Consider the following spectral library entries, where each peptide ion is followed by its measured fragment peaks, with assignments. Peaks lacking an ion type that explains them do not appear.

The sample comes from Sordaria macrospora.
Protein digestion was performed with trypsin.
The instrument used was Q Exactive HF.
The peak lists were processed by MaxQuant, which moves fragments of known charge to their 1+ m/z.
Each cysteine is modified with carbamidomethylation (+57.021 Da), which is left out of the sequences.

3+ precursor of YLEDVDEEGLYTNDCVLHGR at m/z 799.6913
175.12 , 12 y1
185.17 , 14 int(VL-CO)
213.16 , 5 int(VL)
215.14 , 14 int(LE-CO)
232.14 , 35 y2
233.13 , 42 y4-NH3(2+)
243.14 , 9 int(LE)
245.08 , 22 int(ED)
249.16 , 100 a2
277.15 , 40 b2
344.15 , 8 int(EDV)
369.20 , 41 y3
374.12 , 10 int(DEE)
431.14 , 8 int(DEEG)
482.28 , 36 y4
521.23 , 12 b4
617.79 , 9 y10(2+)
674.33 , 4 y11(2+)
702.84 , 11 y12(2+)
741.38 , 40 y6
823.38 , 4 y14-NH3(2+)
856.40 , 14 y7
970.45 , 29 y8
996.44 , 13 y17(2+)
1071.50 , 82 y9
1234.56 , 67 y10
1347.66 , 5 y11
1404.67 , 36 y12
1777.79 , 21 y15
2102.90 , 23 y18-H2O
2120.93 , 34 y18
Probability: 99%

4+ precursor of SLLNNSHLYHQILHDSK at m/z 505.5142
147.11 , 8 y1
173.13 , 100 a2
183.11 , 6 b2-H2O
201.12 , 17 b2
216.13 , 6 y2-H2O
234.15 , 24 y2
349.17 , 6 y3
366.18 , 3 int(LHD)
411.72 , 3 y7-H2O(2+)
440.24 , 2 b8(2+)
464.25 , 2 y11(3+)
486.23 , 12 y4
489.27 , 3 y8(2+)
569.28 , 6 y14(3+)
570.79 , 3 y9(2+)
599.31 , 11 y5
712.40 , 6 y6
823.43 , 2 y7-NH3
840.46 , 6 y7
844.91 , 3 y14-NH3(2+)
977.51 , 2 y8
1140.57 , 3 y9
1390.72 , 8 y11
1477.75 , 10 y12
1591.80 , 9 y13
1705.83 , 14 y14
1818.92 , 15 y15
Probability: 99%

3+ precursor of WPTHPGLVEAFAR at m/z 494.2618
102.06 , 9 imm. E
110.07 , 39 imm. H
120.08 , 23 imm. F
159.09 , 69 imm. W
175.12 , 30 y1
246.16 , 8 y2
268.17 , 11 int(PGL)
292.14 , 4 int(HPG)
318.15 , 13 int(PTH-H2O)
336.17 , 10 int(PTH)
393.22 , 12 y3
464.26 , 36 y4
480.27 , 11 y9(2+)
548.80 , 4 y10(2+)
593.30 , 57 y5
603.33 , 3 int(PTHPGL)
647.85 , 13 y12(2+)
692.37 , 25 y6
761.41 , 3 a7
789.40 , 5 b7
805.46 , 8 y7
862.48 , 23 y8
959.53 , 100 y9
1078.58 , 11 y10-H2O
Probability: 99%

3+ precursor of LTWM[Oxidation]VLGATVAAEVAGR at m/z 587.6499
143.08 , 4 int(AA)
143.12 , 1 int(LG-CO)
155.08 , 2 int(AT-H2O)
158.09 , 4 y1-NH3
159.09 , 6 imm. W
171.11 , 4 int(LG)
173.09 , 4 int(AT)
173.13 , 5 int(TV-CO)
175.12 , 8 y1
183.11 , 3 int(TV-H2O)
187.14 , 4 a2
201.09 , 5 int(AE)
201.12 , 3 int(TV)
215.11 , 3 y2-NH3
215.14 , 4 b2
219.12 , 1 int(M[Oxidation]V-CO)
232.14 , 10 y2
242.15 , 1 int(LGA)
247.11 , 3 int(M[Oxidation]V)
272.12 , 6 int(AAE)
286.15 , 6 y3-NH3
300.15 , 3 int(AEV)
303.18 , 21 y3
334.12 , 4 int(WM[Oxidation])
343.20 , 2 int(LGAT)
360.19 , 2 int(M[Oxidation]VL)
371.19 , 3 int(VAAE)
383.21 , 3 b3-H2O
385.22 , 1 y4-NH3
401.22 , 1 b3
402.25 , 37 y4
433.19 , 4 int(WM[Oxidation]V)
435.17 , 3 int(TWM[Oxidation])
513.28 , 5 y5-H2O
530.24 , 2 b4-H2O
531.29 , 42 y5
534.24 , 3 int(TWM[Oxidation]V)
548.26 , 7 b4
602.33 , 75 y6
619.33 , 3 a5
629.31 , 9 b5-H2O
647.32 , 17 b5
673.36 , 100 y7
742.40 , 5 b6-H2O
760.40 , 11 b6
772.43 , 16 y8
817.43 , 8 b7
870.45 , 3 b8-H2O
873.48 , 4 y9
888.46 , 8 b8
971.50 , 23 b9-H2O
983.52 , 2 y11-H2O
989.51 , 5 b9
1001.54 , 5 y11
1070.57 , 10 b10-H2O
Probability: 99%

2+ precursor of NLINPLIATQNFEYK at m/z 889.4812
129.10 , 6 y1-H2O
130.09 , 2 y1-NH3
136.08 , 11 imm. Y
183.15 , 6 int(PL-CO)
199.18 , 3 int(LI-CO)
200.14 , 67 a2
211.11 , 1 b2-NH3
211.14 , 8 int(PL)
212.10 , 6 int(NP)
227.18 , 3 int(LI)
228.13 , 64 b2
310.18 , 8 y2
313.22 , 4 a3
323.21 , 6 b3-H2O
324.19 , 4 b3-NH3
324.23 , 4 int(PLI)
325.19 , 15 int(INP)
341.22 , 48 b3
395.27 , 3 int(PLIA)
421.21 , 3 y3-H2O
439.22 , 3 y3
455.26 , 7 b4
535.29 , 4 b5-NH3
552.31 , 3 b5
586.29 , 6 y4
624.37 , 1 int(PLIATQ)
648.37 , 5 b6-NH3
665.39 , 3 b6
700.33 , 10 y5
810.38 , 2 y6-H2O
811.37 , 3 y6-NH3
828.39 , 6 y6
911.42 , 1 y7-H2O
912.42 , 1 y7-NH3
929.44 , 25 y7
982.46 , 3 y8-H2O
983.45 , 3 y8-NH3
1000.47 , 62 y8
1113.56 , 32 y9
1226.64 , 8 y10
1323.69 , 100 y11
1419.72 , 1 y12-H2O
1420.71 , 6 y12-NH3
1437.74 , 51 y12
1550.82 , 10 y13
Probability: 99%